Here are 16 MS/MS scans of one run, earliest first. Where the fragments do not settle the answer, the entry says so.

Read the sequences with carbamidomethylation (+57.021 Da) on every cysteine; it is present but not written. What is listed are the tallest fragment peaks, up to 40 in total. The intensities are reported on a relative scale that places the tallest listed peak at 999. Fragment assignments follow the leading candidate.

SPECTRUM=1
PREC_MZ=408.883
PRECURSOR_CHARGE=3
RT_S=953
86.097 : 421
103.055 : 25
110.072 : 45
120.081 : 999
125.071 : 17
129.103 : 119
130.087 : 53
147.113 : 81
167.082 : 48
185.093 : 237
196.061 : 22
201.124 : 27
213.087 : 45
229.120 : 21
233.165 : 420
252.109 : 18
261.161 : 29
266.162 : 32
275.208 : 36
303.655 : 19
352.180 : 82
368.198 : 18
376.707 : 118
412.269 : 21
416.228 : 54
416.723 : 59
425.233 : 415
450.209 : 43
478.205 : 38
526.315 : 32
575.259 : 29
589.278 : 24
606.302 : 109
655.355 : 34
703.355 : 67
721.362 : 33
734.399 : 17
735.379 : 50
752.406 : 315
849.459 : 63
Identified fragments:
- 147.113: y_1 +K
- 275.208: y_2 +K
- 412.269: y_3 +H
- 526.315: y_4 +N
- 655.355: y_5 +E
- 752.406: y_6 +P
- 376.707: y_6 2+
- 849.459: y_7 +P
- 425.233: y_7 2+
- 261.161: b_2 +FI
- 129.103: y_1-H2O
- 130.087: y_1-NH3
- 734.399: y_6-H2O
- 735.379: y_6-NH3
- 368.198: y_6-NH3 2+
- 416.228: y_7-H2O 2+
- 416.723: y_7-NH3 2+
- 233.165: a_2
- 185.093: int DP-CO
- 201.124: int ID-CO
- 213.087: int DP
- 229.120: int ID
- 252.109: int NH
- 266.162: int HK
- 478.205: int PENH
- 575.259: int PPENH
- 606.302: int PENHK
- 703.355: int PPENHK
- 86.097: imm(L/I)
- 110.072: imm(H)
- 120.081: imm(F)
Sequence: FIDPPENHKK (99%)
Intensity explained: 93%
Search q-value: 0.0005
Residues whose order the peaks leave open: F1-I2

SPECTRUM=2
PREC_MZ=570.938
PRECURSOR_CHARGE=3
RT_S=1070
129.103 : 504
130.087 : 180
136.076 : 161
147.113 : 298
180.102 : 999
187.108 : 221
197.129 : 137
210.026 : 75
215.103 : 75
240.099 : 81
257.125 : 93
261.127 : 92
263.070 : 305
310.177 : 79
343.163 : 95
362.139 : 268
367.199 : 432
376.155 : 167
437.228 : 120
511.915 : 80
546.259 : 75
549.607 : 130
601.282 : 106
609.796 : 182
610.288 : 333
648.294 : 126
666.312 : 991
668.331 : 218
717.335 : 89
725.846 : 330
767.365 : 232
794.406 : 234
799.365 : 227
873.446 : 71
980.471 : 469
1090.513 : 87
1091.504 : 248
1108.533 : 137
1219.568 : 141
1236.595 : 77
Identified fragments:
- 147.113: y_1 +K
- 310.177: y_2 +Y
- 367.199: y_3 +G
- 666.312: y_6 +PSD
- 794.406: y_7 +K
- 980.471: y_9 +GE
- 1108.533: y_10 +Q
- 1236.595: y_11 +Q
- 668.331: y_12 2+ +V
- 725.846: y_13 2+ +D
- 799.365: y_14 2+ +M(ox)
- 261.127: b_2 +IM(ox)
- 376.155: b_3 +D
- 129.103: y_1-H2O
- 130.087: y_1-NH3
- 648.294: y_6-H2O
- 1090.513: y_10-H2O
- 1091.504: y_10-NH3
- 546.259: y_10-NH3 2+
- 1219.568: y_11-NH3
- 609.796: y_11-H2O 2+
- 610.288: y_11-NH3 2+
- 717.335: y_13-NH3 2+
- 767.365: y_14-CH4SO 2+
- 197.129: b_2-CH4SO
- 549.607: p-CH4SO 3+
- 187.108: int DV-CO
- 215.103: int DV
- 257.125: int QQ
- 263.070: int M(ox)D
- 343.163: int DVQ
- 362.139: int M(ox)DV
- 136.076: imm(Y)
Sequence: IM(ox)DVQQGEKPSDGYK (99%)
Intensity explained: 83%
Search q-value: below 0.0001
Residues whose order the peaks leave open: G7-E8, P10-D12

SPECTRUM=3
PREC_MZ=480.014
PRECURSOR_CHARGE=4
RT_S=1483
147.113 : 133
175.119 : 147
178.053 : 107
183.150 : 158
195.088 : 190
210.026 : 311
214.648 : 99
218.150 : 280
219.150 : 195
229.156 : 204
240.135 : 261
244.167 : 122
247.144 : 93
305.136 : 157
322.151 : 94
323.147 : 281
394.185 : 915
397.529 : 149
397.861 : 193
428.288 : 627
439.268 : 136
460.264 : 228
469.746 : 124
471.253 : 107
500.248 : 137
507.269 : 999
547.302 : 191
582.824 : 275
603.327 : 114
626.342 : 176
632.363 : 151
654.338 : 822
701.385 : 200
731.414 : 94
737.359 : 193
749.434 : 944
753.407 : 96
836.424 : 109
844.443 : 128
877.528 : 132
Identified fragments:
- 147.113: y_1 +K
- 218.150: y_2 +A
- 428.288: y_4 +PI
- 214.648: y_4 2+
- 749.434: y_7 +PSH
- 877.528: y_8 +K
- 439.268: y_8 2+
- 547.302: y_10 2+ +SE
- 582.824: y_11 2+ +A
- 632.363: y_12 2+ +V
- 195.088: b_2 +HG
- 323.147: b_3 +Q
- 394.185: b_4 +A
- 507.269: b_5 +L
- 654.338: b_6 +F
- 753.407: b_7 +V
- 305.136: b_3-H2O
- 626.342: a_6
- 219.150: int FV-CO
- 247.144: int FV
- 322.151: int PSH
- 603.327: int PSHPIA
Sequence: HGQALFVASEKPSHPIAK (99%)
Intensity explained: 70%
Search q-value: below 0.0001
Residues whose order the peaks leave open: H1-G2, S9-E10, P12-H14, P15-I16

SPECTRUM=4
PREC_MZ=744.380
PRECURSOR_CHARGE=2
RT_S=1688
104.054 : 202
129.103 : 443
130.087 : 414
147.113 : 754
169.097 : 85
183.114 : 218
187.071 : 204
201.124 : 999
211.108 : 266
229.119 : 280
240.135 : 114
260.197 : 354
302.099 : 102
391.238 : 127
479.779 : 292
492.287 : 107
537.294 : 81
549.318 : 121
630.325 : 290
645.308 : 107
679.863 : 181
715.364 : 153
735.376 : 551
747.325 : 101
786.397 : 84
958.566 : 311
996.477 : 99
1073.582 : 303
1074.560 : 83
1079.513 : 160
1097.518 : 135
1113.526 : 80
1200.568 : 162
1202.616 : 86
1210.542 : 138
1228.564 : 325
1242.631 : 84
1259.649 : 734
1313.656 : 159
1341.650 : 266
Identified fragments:
- 147.113: y_1 +K
- 260.197: y_2 +L
- 391.238: y_3 +M
- 492.287: y_4 +T
- 479.779: y_9 2+
- 1073.582: y_10 +D
- 537.294: y_10 2+
- 1202.616: y_11 +E
- 1259.649: y_12 +G
- 630.325: y_12 2+
- 679.863: y_13 2+ +V
- 229.119: b_2 +EV
- 996.477: b_10
- 1097.518: b_11 +T
- 1228.564: b_12 +M
- 1341.650: b_13 +L
- 129.103: y_1-H2O
- 130.087: y_1-NH3
- 1242.631: y_12-NH3
- 211.108: b_2-H2O
- 1079.513: b_11-H2O
- 1210.542: b_12-H2O
- 201.124: a_2
- 1200.568: a_12
- 1313.656: a_13
- 735.376: p-H2O 2+
- 187.071: int GE
- 302.099: int GED
- 104.054: imm(M)
Sequence: EVGEDGGRPVTMLK (99%)
Intensity explained: 85%
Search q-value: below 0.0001
Residues whose order the peaks leave open: G6-V10

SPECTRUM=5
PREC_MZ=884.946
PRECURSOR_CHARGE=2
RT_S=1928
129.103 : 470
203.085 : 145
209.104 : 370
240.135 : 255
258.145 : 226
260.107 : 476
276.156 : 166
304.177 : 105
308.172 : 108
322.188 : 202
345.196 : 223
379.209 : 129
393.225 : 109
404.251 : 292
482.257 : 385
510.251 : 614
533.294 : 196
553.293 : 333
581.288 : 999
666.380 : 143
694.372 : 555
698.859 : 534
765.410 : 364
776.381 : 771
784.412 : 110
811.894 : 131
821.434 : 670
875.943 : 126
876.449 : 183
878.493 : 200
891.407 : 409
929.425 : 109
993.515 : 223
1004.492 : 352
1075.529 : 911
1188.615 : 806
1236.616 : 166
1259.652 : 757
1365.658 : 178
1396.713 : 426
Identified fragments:
- 276.156: y_2 +EK
- 404.251: y_3 +K
- 533.294: y_4 +E
- 776.381: y_7 +GGE
- 891.407: y_8 +D
- 1004.492: y_9 +I
- 1075.529: y_10 +A
- 1188.615: y_11 +I
- 1259.652: y_12 +A
- 1396.713: y_13 +H
- 698.859: y_13 2+
- 203.085: b_2 +AM
- 260.107: b_3 +G
- 510.251: b_5 +IH
- 581.288: b_6 +A
- 694.372: b_7 +I
- 765.410: b_8 +A
- 878.493: b_9 +I
- 993.515: b_10 +D
- 1236.616: b_13 +GGE
- 1365.658: b_14 +E
- 811.894: b_16 2+ +KE
- 129.103: y_1-H2O
- 258.145: y_2-H2O
- 482.257: a_5
- 553.293: a_6
- 666.380: a_7
- 875.943: p-H2O 2+
- 209.104: int HA
- 308.172: int GIH
- 322.188: int IHA
- 379.209: int GIHA
- 393.225: int HAIA
- 876.449: p-H2O 2+ isotope
Sequence: AMGIHAIAIDGGEEKEK (99%)
Intensity explained: 89%
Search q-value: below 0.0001
Residues whose order the peaks leave open: A1-M2, G11-E13

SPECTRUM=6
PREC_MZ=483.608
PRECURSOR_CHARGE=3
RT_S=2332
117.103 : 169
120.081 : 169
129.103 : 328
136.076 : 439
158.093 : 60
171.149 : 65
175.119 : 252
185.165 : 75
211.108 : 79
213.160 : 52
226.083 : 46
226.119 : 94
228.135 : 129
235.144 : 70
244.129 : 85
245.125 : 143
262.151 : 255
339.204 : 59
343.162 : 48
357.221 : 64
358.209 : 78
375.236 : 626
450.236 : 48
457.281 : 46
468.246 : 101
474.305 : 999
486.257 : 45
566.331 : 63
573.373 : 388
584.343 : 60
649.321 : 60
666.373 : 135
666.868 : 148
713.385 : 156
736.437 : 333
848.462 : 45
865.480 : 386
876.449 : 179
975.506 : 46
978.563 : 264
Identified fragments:
- 175.119: y_1 +R
- 262.151: y_2 +S
- 375.236: y_3 +L
- 474.305: y_4 +V
- 573.373: y_5 +V
- 736.437: y_6 +Y
- 865.480: y_7 +E
- 978.563: y_8 +L
- 228.135: b_2 +VQ
- 343.162: b_3 +D
- 584.343: b_5 +KL
- 713.385: b_6 +E
- 876.449: b_7 +Y
- 158.093: y_1-NH3
- 245.125: y_2-NH3
- 358.209: y_3-NH3
- 457.281: y_4-NH3
- 666.373: y_11-H2O 2+
- 666.868: y_11-NH3 2+
- 211.108: b_2-NH3
- 566.331: b_5-H2O
- 185.165: int VL-CO
- 213.160: int VL
- 244.129: int DK
- 486.257: int DKLE
- 136.076: imm(Y)
Sequence: VQDKLEYVVLSR (99%)
Intensity explained: 80%
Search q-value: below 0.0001
Residues whose order the peaks leave open: V1-Q2

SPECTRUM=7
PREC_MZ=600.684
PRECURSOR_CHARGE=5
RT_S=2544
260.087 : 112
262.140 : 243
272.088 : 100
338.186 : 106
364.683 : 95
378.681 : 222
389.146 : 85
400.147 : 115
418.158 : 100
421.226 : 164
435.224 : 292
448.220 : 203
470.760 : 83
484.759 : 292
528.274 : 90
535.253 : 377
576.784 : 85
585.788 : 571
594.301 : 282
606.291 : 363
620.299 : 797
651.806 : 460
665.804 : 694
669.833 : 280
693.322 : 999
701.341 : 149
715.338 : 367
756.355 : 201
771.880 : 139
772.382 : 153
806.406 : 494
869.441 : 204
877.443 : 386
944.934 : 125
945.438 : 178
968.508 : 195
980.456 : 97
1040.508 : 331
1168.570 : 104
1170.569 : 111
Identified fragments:
- 262.140: y_2 +DK
- 448.220: y_3 +W
- 535.253: y_4 +S
- 606.291: y_5 +A
- 693.322: y_6 +S
- 806.406: y_7 +L
- 877.443: y_8 +A
- 1040.508: y_9 +Y
- 1168.570: y_11 +GA
- 338.186: b_3 +SLH
- 756.355: b_7
- 378.681: b_7 2+
- 869.441: b_8 +I
- 435.224: b_8 2+
- 968.508: b_9 +V
- 484.759: b_9 2+
- 528.274: b_10 2+ +S
- 1170.569: b_11 +D
- 585.788: b_11 2+
- 665.804: b_12 2+ +C
- 715.338: b_13 2+ +V
- 771.880: b_14 2+ +I
- 944.934: b_18 2+
- 980.456: b_19 2+ +A
- 576.784: b_11-H2O 2+
- 260.087: int SDG
- 389.146: int SWD
- 772.382: b_14 2+ isotope
- 945.438: b_18 2+ isotope
Sequence: SLHGHSHIVSDCVISSDGAYALSASWDK (99%)
Intensity explained: 75%
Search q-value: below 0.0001
Residues whose order the peaks leave open: S1-H3, G4-H7, S15-D17, D27-K28

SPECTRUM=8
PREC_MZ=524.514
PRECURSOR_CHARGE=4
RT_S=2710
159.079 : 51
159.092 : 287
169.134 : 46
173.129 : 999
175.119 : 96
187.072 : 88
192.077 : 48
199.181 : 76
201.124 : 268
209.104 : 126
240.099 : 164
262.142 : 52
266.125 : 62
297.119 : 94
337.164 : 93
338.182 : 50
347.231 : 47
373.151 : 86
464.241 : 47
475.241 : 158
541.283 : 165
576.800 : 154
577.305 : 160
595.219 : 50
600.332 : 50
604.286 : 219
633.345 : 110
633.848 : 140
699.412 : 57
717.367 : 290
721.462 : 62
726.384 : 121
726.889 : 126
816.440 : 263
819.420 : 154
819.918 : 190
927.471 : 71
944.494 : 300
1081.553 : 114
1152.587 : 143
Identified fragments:
- 175.119: y_1 +R
- 338.182: y_2 +Y
- 475.241: y_3 +H
- 604.286: y_4 +E
- 717.367: y_5 +I
- 816.440: y_6 +V
- 944.494: y_7 +Q
- 1081.553: y_8 +H
- 541.283: y_8 2+
- 1152.587: y_9 +A
- 576.800: y_9 2+
- 633.345: y_10 2+ +I
- 726.384: y_11 2+ +W
- 819.420: y_13 2+ +GE
- 201.124: b_2 +TV
- 927.471: y_7-NH3
- 464.241: y_7-NH3 2+
- 173.129: a_2
- 187.072: int GE
- 209.104: int AH
- 266.125: int HQ
- 337.164: int AHQ
- 373.151: int GEW
- 159.092: imm(W)
- 577.305: y_9 2+ isotope
- 633.848: y_10 2+ isotope
- 726.889: y_11 2+ isotope
- 819.918: y_13 2+ isotope
Sequence: TVEQGEWIAHQVIEHYR (99%)
Intensity explained: 86%
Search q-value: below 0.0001
Residues whose order the peaks leave open: T1-V2, E3-Q4, G5-E6

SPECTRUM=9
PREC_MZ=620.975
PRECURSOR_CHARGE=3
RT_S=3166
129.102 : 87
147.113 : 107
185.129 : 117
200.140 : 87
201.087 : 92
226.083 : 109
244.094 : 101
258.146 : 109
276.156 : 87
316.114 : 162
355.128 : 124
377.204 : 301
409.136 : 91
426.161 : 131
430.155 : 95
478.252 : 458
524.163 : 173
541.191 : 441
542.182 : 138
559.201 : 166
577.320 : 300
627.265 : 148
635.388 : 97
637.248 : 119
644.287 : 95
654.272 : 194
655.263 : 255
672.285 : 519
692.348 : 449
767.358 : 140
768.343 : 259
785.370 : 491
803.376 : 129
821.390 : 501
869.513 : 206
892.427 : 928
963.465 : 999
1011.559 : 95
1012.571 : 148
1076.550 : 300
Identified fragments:
- 147.113: y_1 +K
- 276.156: y_2 +E
- 377.204: y_3 +T
- 478.252: y_4 +T
- 577.320: y_5 +V
- 692.348: y_6 +D
- 821.390: y_7 +E
- 892.427: y_8 +A
- 963.465: y_9 +A
- 1076.550: y_10 +I
- 244.094: b_2 +EN
- 559.201: b_5 +EAD
- 672.285: b_6 +L
- 785.370: b_7 +I
- 129.102: y_1-H2O
- 258.146: y_2-H2O
- 803.376: y_7-H2O
- 226.083: b_2-H2O
- 355.128: b_3-H2O
- 426.161: b_4-H2O
- 541.191: b_5-H2O
- 654.272: b_6-H2O
- 655.263: b_6-NH3
- 767.358: b_7-H2O
- 768.343: b_7-NH3
- 644.287: a_6
- 185.129: int IA
- 201.087: int EA
- 316.114: int EAD
- 430.155: int NEAD
Sequence: ENEADLIIAAEDVTTEK (99%)
Intensity explained: 86%
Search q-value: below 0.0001
Residues whose order the peaks leave open: E1-N2, E3-D5

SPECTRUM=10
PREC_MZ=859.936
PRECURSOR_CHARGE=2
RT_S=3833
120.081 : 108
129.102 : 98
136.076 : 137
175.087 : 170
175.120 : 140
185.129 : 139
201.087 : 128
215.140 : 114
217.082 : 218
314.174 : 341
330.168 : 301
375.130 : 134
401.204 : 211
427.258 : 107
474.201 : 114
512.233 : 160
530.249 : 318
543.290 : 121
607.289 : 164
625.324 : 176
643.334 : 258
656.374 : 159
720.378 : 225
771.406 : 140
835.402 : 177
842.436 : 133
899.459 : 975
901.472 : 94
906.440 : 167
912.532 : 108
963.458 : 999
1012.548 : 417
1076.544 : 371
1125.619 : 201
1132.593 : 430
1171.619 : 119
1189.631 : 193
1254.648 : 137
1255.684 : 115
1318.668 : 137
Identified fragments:
- 175.120: y_1 +R
- 607.289: y_5
- 720.378: y_6 +L
- 835.402: y_7 +D
- 906.440: y_8 +A
- 963.458: y_9 +G
- 1076.544: y_10 +I
- 1189.631: y_11 +L
- 1318.668: y_12 +E
- 217.082: b_2 +TD
- 330.168: b_3 +L
- 401.204: b_4 +A
- 530.249: b_5 +E
- 643.334: b_6 +L
- 543.290: y_5-CH4SO
- 656.374: y_6-CH4SO
- 771.406: y_7-CH4SO
- 842.436: y_8-CH4SO
- 899.459: y_9-CH4SO
- 1012.548: y_10-CH4SO
- 1171.619: y_11-H2O
- 512.233: b_5-H2O
- 625.324: b_6-H2O
- 185.129: int LA
- 201.087: int AE
- 314.174: int LAE
- 427.258: int LAEL
Sequence: TDLAELIGADLGVM(ox)ER (99%)
Intensity explained: 78%
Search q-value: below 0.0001
Residues whose order the peaks leave open: T1-D2, G12-E15

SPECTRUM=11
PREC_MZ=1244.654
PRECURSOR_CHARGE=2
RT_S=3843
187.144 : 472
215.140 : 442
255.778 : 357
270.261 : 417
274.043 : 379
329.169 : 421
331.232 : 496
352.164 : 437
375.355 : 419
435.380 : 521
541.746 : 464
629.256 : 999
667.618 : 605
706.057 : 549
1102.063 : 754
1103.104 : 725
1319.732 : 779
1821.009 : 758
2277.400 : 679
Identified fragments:
- 331.232: y_3 +IAK
- 1319.732: y_12
- 1102.063: y_20 2+
- 215.140: b_2 +TL
- 187.144: a_2
- 629.256: int PTWED
Sequence: TLAPTWEDLAATFANDKNVVIAK (60%)

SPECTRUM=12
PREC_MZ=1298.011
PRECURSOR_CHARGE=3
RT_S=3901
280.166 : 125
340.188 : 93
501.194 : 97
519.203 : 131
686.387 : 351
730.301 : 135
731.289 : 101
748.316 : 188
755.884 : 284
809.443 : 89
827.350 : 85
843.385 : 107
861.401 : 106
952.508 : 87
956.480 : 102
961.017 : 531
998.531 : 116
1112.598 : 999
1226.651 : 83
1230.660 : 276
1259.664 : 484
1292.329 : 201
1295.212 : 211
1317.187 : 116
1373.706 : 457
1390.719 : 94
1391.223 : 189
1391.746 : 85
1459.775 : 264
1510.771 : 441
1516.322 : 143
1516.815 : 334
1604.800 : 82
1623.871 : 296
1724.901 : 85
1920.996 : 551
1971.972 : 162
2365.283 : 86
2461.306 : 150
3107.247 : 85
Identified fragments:
- 686.387: y_6
- 1112.598: y_10
- 1259.664: y_11 +F
- 1373.706: y_12 +N
- 1510.771: y_13 +H
- 755.884: y_13 2+
- 1623.871: y_14 +I
- 1724.901: y_15 +T
- 1920.996: y_17 +PV
- 961.017: y_17 2+
- 1230.660: y_22 2+
- 1459.775: y_26 2+
- 1516.322: y_27 2+ +L
- 519.203: b_5
- 748.316: b_7 +QT
- 861.401: b_8 +I
- 1971.972: b_18
- 1317.187: b_24 2+
- 1390.719: b_25 2+ +F
- 998.531: y_9-NH3
- 952.508: y_17-NH3 2+
- 501.194: b_5-H2O
- 730.301: b_7-H2O
- 731.289: b_7-NH3
- 843.385: b_8-H2O
- 956.480: b_9-H2O
- 1292.329: p-NH3 3+
- 340.188: int PIE
- 1391.223: b_25 2+ isotope
- 1516.815: y_27 2+ isotope
Sequence: DTSNTQTILGSWKPIETVPVTIHNFPSLEPTALER (90%)
Intensity explained: 87%
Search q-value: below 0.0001
Residues whose order the peaks leave open: D1-T5, Q6-T7, G10-K13, P14-V18, P19-V20, P26-E29, P30-R35

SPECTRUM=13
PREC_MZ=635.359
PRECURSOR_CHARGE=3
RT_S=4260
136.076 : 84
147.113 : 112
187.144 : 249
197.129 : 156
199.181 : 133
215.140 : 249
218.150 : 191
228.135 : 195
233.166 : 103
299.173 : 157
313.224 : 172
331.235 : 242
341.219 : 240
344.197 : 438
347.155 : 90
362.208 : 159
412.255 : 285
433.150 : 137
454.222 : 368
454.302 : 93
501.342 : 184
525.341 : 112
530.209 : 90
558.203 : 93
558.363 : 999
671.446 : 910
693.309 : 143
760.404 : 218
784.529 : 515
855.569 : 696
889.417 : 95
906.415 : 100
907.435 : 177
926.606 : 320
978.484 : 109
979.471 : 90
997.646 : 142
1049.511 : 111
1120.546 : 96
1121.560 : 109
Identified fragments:
- 147.113: y_1 +K
- 218.150: y_2 +A
- 331.235: y_3 +L
- 501.342: y_5 +GL
- 558.363: y_6 +G
- 671.446: y_7 +I
- 784.529: y_8 +I
- 855.569: y_9 +A
- 926.606: y_10 +A
- 997.646: y_11 +A
- 215.140: b_2 +IT
- 362.208: b_3 +F
- 760.404: b_8
- 907.435: b_9 +M(ox)
- 1049.511: b_11 +AA
- 1120.546: b_12 +A
- 313.224: y_3-H2O
- 197.129: b_2-H2O
- 344.197: b_3-H2O
- 187.144: a_2
- 228.135: int LGG
- 341.219: int IIGG
Sequence: ITFLGGGNM(ox)AAAIIGGLLAK (99%)
Intensity explained: 74%
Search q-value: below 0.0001
Residues whose order the peaks leave open: I1-T2, L4-N8, G16-L17

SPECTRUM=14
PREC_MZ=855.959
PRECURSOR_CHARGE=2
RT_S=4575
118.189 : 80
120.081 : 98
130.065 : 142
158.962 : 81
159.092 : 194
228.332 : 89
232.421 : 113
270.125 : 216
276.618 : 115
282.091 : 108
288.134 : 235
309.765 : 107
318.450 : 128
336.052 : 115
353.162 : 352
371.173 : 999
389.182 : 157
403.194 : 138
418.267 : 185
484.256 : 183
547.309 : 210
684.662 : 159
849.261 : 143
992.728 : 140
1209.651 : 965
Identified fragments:
- 418.267: y_4
- 547.309: y_5 +E
- 1209.651: y_11
- 288.134: b_2 +WT
- 389.182: b_3 +T
- 270.125: b_2-H2O
- 371.173: b_3-H2O
- 484.256: b_4-H2O
- 403.194: int PFSA
- 120.081: imm(F)
- 159.092: imm(W)
Sequence: WTTIPFSAFIEGLTK (90%)
Intensity explained: 66%
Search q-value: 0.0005
Residues whose order the peaks leave open: W1-T2, P5-I10, G12-K15

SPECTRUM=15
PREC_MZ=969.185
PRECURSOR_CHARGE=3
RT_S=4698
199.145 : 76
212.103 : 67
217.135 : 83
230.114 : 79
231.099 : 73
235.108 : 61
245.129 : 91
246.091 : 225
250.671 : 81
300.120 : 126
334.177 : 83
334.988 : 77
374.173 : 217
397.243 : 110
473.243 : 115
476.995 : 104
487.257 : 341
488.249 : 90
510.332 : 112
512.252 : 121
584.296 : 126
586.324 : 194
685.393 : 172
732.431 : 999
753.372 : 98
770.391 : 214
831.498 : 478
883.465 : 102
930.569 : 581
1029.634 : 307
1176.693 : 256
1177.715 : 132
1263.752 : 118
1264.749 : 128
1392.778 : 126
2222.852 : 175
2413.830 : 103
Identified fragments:
- 732.431: y_6
- 831.498: y_7 +V
- 930.569: y_8 +V
- 1029.634: y_9 +V
- 1176.693: y_10 +F
- 1263.752: y_11 +S
- 1392.778: y_12 +E
- 246.091: b_2 +MN
- 584.296: b_5 +QPL
- 770.391: b_7 +SV
- 883.465: b_8 +L
- 753.372: b_7-NH3
- 199.145: int VV
- 212.103: int TGA-H2O
- 217.135: int PF-CO
- 230.114: int TGA
- 231.099: int TE
- 235.108: int SF
- 245.129: int PF
- 334.177: int SFV
- 374.173: int PFE
- 397.243: int PLSV
- 473.243: int VPFE
- 487.257: int PFEL
- 510.332: int PLSVL
- 586.324: int PFELV
- 1264.749: y_11 isotope
Sequence: MNQPLSVLTGATAGATESFVVVPFELVK (90%)
Intensity explained: 82%
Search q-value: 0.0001
Residues whose order the peaks leave open: M1-N2, Q3-L5, S6-V7, T9-T16, P23-K28

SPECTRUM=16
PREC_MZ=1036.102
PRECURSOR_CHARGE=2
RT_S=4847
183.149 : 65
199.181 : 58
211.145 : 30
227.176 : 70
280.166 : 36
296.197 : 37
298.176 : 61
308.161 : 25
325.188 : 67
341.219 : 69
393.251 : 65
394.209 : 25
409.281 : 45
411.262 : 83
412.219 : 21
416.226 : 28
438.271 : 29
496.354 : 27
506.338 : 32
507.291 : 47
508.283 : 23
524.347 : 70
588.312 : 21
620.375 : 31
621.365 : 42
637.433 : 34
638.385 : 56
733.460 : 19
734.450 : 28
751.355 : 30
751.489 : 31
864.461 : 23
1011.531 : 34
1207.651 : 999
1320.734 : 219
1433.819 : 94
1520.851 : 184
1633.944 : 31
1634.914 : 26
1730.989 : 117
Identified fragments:
- 416.226: y_4
- 588.312: y_6 +AT
- 864.461: y_8 +LY
- 1011.531: y_9 +F
- 1207.651: y_11 +PV
- 1320.734: y_12 +L
- 1433.819: y_13 +L
- 1520.851: y_14 +S
- 1633.944: y_15 +I
- 1730.989: y_16 +P
- 227.176: b_2 +LL
- 341.219: b_3 +N
- 438.271: b_4 +P
- 638.385: b_6 +IS
- 620.375: b_6-H2O
- 621.365: b_6-NH3
- 733.460: b_7-H2O
- 734.450: b_7-NH3
- 199.181: a_2
- 183.149: int PI-CO
- 211.145: int PI
- 280.166: int PIS-H2O
- 298.176: int PIS
- 325.188: int LNP
- 411.262: int PISL
- 412.219: int NPIS
- 524.347: int PISLL
Sequence: LLNPISLLPVFLYATGPSR (99%)
Intensity explained: 85%
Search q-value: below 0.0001
Residues whose order the peaks leave open: P9-V10, L12-Y13, A14-T15, G16-R19

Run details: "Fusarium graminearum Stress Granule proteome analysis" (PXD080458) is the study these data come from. Sample organism: Fusarium graminearum. Recorded for this sample: extract: stress granule-enriched fraction. Protease used: trypsin. The instrument used was Q Exactive.